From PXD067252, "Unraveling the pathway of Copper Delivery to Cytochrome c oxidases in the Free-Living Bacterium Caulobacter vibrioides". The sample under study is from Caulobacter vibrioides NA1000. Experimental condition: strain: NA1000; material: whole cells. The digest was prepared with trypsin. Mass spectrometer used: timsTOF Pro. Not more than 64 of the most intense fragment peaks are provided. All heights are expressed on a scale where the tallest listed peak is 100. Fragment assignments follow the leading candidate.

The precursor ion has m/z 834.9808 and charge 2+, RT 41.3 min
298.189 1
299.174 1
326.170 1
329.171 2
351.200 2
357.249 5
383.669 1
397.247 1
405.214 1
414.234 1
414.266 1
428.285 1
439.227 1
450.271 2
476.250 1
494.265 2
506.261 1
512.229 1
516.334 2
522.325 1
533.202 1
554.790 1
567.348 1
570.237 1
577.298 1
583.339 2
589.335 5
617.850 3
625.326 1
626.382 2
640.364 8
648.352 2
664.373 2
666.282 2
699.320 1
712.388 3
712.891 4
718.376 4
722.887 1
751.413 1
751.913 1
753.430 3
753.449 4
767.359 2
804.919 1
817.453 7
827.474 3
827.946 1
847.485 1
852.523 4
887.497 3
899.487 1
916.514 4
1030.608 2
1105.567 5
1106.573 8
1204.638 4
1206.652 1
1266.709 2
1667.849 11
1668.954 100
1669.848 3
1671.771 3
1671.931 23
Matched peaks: 357.249 y3, 428.285 y4, 640.364 y6, 753.449 y7, 852.523 y8, 476.250 b4, 589.335 b5, 718.376 b6, 817.453 b7, 916.514 b8, 899.487 b8-NH3, 648.352 b12-NH3++, 1668.954 prec
First choice: KAEFIEVVLPDAPLK
Match confidence: confident, 99%
PTMs: none; Elemental formula: C79H129N17O22; Calculated mass: 1667.9498 Da; Error: -1.7 ppm; Matched intensity: 53%; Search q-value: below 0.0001; Protein match: histidine kinase (cenK, A0A0H3C509)